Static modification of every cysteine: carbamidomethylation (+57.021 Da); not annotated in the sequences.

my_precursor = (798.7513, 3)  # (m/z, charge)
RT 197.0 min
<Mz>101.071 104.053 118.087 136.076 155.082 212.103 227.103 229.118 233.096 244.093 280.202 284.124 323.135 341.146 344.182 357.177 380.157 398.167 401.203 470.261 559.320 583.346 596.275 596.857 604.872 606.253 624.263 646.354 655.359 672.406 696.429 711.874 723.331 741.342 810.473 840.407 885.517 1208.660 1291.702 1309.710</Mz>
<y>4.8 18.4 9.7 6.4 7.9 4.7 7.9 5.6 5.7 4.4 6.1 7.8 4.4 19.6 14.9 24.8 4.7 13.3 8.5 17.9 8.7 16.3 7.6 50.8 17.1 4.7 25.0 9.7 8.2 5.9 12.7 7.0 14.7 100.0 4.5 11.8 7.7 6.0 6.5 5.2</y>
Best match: LDQILLNGNNITMLVPGGEGPEV isolated at M+1
Chance of being right: 90%
Monoisotopic mass: 2392.2308 Da
Bond coverage: 13 of 22
Protein: U6 snRNA-associated Sm-like protein LSm5 (LSM5, Q9Y4Y9)
Residues: 69-91
Labelled peaks: [(118.087, "y1"), (344.182, "y3"), (401.203, "y4"), (741.342, "y8"), (840.407, "y9"), (229.118, "b2"), (357.177, "b3"), (470.261, "b4"), (583.346, "b5"), (696.429, "b6"), (810.473, "b7"), (1208.660, "b11"), (1309.710, "b12"), (723.331, "y8-H2O"), (1291.702, "b12-H2O"), (155.082, "internal PG"), (212.103, "internal PGG"), (227.103, "internal PE"), (233.096, "internal TM"), (244.093, "internal DQ"), (284.124, "internal EGP"), (341.146, "internal PGGE"), (398.167, "internal PGGEG"), (101.071, "imm(Q)"), (104.053, "imm(M)")]

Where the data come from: Material from Homo sapiens was analysed. Experimental condition: material: cells; strain: 143B.TK- and its rho0 derivative (mixed); method: SILAC labelling, Q Exactive; silac mix: rho0 cells versus parental 143B.TK- cells. The data were collected using HCD fragmentation.